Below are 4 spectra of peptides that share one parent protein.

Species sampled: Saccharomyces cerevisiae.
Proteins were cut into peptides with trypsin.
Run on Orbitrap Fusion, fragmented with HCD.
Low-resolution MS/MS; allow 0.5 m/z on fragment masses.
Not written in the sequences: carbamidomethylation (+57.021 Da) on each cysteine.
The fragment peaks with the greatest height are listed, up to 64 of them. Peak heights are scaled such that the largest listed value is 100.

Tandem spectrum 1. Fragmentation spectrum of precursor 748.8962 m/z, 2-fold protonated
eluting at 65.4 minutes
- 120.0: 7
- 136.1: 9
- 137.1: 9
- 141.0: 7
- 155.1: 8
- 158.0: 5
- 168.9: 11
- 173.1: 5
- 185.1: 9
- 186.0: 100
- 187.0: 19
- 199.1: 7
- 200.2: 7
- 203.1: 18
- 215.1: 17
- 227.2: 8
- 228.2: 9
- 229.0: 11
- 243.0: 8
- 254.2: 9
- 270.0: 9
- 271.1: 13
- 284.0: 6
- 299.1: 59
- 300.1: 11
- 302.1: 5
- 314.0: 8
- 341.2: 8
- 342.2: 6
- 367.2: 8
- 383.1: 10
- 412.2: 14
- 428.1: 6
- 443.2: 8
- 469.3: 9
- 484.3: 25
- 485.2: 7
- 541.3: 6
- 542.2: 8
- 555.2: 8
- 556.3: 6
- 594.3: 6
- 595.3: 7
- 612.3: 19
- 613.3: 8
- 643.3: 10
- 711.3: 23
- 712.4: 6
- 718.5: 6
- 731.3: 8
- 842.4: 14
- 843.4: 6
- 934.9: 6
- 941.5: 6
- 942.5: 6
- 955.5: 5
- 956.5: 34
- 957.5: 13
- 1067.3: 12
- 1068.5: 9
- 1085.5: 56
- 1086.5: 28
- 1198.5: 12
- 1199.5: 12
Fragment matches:
155.1,y1
158.0,a2
168.9,b2-NH3
186.0,b2
270.0,y2
271.1,a3
299.1,b3
383.1,y3
412.2,b4
484.3,y4
485.2,y4 iso1
541.3,b5
594.3,y5-H2O
595.3,y5-NH3
612.3,y5
613.3,y5 iso1
711.3,y6
712.4,y6 iso1
842.4,y7
843.4,y7 iso1
956.5,y8
957.5,y8 iso1
1085.5,y9
1086.5,y9 iso1
1198.5,y10
1199.5,y10 iso1
Rank 1: ANILENMVQTLDK[Label:13C(6)15N(2)]
Confidence: firm, 99%

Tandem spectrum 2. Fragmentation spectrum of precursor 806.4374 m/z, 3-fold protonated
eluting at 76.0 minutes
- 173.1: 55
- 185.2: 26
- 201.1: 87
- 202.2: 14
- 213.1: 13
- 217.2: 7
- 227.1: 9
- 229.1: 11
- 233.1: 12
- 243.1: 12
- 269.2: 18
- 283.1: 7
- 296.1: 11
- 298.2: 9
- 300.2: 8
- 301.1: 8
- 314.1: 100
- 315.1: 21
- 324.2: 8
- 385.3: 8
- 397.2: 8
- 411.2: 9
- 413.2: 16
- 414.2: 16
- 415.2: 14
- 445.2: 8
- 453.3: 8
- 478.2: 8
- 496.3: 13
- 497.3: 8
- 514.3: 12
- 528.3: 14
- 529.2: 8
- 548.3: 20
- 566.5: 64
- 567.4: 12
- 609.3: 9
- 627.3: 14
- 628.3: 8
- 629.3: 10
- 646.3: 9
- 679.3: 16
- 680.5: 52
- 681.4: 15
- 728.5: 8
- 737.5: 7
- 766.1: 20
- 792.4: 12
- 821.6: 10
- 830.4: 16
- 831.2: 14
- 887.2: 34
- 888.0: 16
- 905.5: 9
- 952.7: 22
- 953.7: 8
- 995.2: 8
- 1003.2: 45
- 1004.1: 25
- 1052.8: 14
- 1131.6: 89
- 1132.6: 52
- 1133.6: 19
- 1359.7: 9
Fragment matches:
173.1,a2
185.2,y1
201.1,b2
296.1,b3-H2O
298.2,y2
314.1,b3
385.3,a4
397.2,y6^2
411.2,y3
413.2,b4
453.3,y7^2
496.3,b5-H2O
514.3,b5
548.3,y4
566.5,y9^2
627.3,b6-H2O
628.3,b6-H2O iso1
679.3,y5
680.5,y11^2
728.5,y12-H2O^2
737.5,y12^2
766.1,y13^2
792.4,y6
830.4,y14^2
887.2,y15^2
905.5,y7
952.7,y16^2
995.2,b18-H2O^2
1003.2,y17^2
1052.8,y18^2
1131.6,y9
1132.6,y9 iso1
1359.7,y11
Rank 1: SILVTMLEGNPMPELLMHIIR[Label:13C(6)15N(4)]
Confidence: firm, 99%

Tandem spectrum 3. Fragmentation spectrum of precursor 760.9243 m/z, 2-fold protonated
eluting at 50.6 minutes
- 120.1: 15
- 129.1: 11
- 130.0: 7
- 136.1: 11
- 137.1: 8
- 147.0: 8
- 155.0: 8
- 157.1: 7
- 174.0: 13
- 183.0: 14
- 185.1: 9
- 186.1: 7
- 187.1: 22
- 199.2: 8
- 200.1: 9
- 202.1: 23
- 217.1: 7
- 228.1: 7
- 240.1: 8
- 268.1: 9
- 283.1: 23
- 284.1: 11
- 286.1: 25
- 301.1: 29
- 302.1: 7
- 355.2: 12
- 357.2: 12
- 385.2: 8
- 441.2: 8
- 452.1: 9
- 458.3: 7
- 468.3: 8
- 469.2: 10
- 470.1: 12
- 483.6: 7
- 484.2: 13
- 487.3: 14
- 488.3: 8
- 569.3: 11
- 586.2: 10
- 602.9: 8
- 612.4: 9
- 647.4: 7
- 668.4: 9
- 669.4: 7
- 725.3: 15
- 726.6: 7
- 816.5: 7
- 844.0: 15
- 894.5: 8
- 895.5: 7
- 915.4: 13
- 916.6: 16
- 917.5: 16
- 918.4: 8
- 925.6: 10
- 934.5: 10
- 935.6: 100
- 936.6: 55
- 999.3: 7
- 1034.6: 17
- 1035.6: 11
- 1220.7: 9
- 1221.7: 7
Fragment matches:
155.0,y1
174.0,a2
185.1,b2-NH3
202.1,b2
268.1,y2
283.1,b3-H2O
301.1,b3
468.3,y8^2
469.2,b5-H2O
470.1,b5-NH3
484.2,y4
487.3,b5
569.3,b6-NH3
586.2,b6
612.4,y5
725.3,y6
935.6,y8
936.6,y8 iso1
1034.6,y9
1035.6,y9 iso1
1220.7,y11
1221.7,y11 iso1
Rank 1: NSVGEVPILQSEIK[Label:13C(6)15N(2)]
Confidence: firm, 99%

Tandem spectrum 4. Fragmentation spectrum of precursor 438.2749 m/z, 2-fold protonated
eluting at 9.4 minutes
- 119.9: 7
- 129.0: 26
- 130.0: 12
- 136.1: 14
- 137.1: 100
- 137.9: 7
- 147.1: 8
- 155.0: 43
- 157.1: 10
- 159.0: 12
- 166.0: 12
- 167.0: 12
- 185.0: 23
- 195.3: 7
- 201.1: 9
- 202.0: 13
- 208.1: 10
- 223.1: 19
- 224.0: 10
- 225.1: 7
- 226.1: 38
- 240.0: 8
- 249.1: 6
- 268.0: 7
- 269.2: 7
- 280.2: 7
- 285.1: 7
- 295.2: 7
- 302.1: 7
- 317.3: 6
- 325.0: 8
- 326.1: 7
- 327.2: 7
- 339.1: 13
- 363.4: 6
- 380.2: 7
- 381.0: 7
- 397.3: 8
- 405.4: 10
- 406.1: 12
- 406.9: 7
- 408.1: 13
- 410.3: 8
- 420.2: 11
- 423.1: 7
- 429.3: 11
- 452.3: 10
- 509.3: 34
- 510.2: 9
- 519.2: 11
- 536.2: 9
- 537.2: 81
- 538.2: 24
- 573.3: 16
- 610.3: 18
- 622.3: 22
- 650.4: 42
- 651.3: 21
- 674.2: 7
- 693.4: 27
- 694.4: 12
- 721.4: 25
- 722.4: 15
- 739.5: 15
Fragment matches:
137.1,y1-H2O
155.0,y1
208.1,y2-H2O
226.1,y2
295.2,b2
339.1,y3
380.2,a3
408.1,b3
429.3,parent-H2O^2
519.2,b4-H2O
537.2,b4
538.2,b4 iso1
650.4,b5
651.3,b5 iso1
721.4,b6
722.4,b6 iso1
Rank 1: R[Label:13C(6)15N(4)]QIEIAK[Label:13C(6)15N(2)]
Confidence: firm, 99%

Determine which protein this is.
Coatomer subunit beta (SEC26, P41810).

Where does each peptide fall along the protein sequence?
SILVTMLEGNPMPELLMHIIR (46-66), ANILENMVQTLDK (437-449), NSVGEVPILQSEIK (482-495), RQIEIAK (660-666).

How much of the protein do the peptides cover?
Out of 973 residues, 55; that is 6%.